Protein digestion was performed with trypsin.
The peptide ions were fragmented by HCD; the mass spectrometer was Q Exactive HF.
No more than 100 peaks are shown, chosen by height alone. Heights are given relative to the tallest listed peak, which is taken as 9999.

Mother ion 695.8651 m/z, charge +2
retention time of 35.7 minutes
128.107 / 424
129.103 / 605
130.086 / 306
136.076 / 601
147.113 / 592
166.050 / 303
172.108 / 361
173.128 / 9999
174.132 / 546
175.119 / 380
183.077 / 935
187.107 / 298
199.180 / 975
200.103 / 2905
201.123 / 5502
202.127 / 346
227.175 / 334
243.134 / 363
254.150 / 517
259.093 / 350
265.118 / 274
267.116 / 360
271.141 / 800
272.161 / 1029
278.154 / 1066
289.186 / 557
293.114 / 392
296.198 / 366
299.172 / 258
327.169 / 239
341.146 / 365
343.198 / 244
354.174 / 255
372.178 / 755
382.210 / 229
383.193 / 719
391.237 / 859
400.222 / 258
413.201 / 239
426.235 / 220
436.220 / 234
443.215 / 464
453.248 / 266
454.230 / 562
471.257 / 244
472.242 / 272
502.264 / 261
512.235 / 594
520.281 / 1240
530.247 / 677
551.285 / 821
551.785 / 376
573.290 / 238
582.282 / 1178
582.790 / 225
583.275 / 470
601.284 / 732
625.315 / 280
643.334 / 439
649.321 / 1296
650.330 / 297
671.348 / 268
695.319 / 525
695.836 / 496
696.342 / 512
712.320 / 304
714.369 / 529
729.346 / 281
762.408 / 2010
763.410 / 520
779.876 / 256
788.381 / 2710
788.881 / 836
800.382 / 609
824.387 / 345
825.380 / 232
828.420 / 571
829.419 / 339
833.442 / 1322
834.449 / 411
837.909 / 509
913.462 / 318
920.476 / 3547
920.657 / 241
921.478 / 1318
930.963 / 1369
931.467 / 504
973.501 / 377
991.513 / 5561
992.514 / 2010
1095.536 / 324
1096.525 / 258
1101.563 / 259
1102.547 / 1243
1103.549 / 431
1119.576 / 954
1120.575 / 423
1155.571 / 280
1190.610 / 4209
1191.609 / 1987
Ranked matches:
#1 TVAQASALEEIMK (prob. 99%)
PTMs: none
Calculated mass: 1389.7174 Da
Mass error: -1.2 ppm
Matched intensity: 71%
Bond coverage: 11 of 12
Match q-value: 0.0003
Residues whose order the peaks leave open: T1-V2
Identified fragments: 129.103 y(1)-18 | 130.086 y(1)-17 | 147.113 y(1) | 172.108 AQ-28 internal | 173.128 a(2) | 174.132 a(2) M+1 | 200.103 AQ internal | 201.123 b(2) | 202.127 b(2) M+1 | 243.134 LE internal | 254.150 b(3)-18 | 259.093 EE internal | 271.141 AQA internal | 272.161 b(3) | 278.154 y(2) | 299.172 VAQ internal | 343.198 ASAL internal | 372.178 LEE internal | 382.210 b(4)-18 | 383.193 b(4)-17 | 391.237 y(3) | 400.222 b(4) | 443.215 ALEE internal | 453.248 b(5)-18 | 454.230 b(5)-17 | 471.257 b(5) | 502.264 y(4)-18 | 520.281 y(4) | 551.285 y(10)-18^2+ | 551.785 y(10)-18^2+ M+1 | 649.321 y(5) | 650.330 y(5) M+1 | 762.408 y(6) | 763.410 y(6) M+1 | 833.442 y(7) | 834.449 y(7) M+1 | 920.476 y(8) | 921.478 y(8) M+1 | 973.501 y(9)-18 | 991.513 y(9) | 992.514 y(9) M+1 | 1101.563 y(10)-18 | 1102.547 y(10)-17 | 1103.549 y(10)-17 M+1 | 1119.576 y(10) | 1120.575 y(10) M+1 | 1190.610 y(11) | 1191.609 y(11) M+1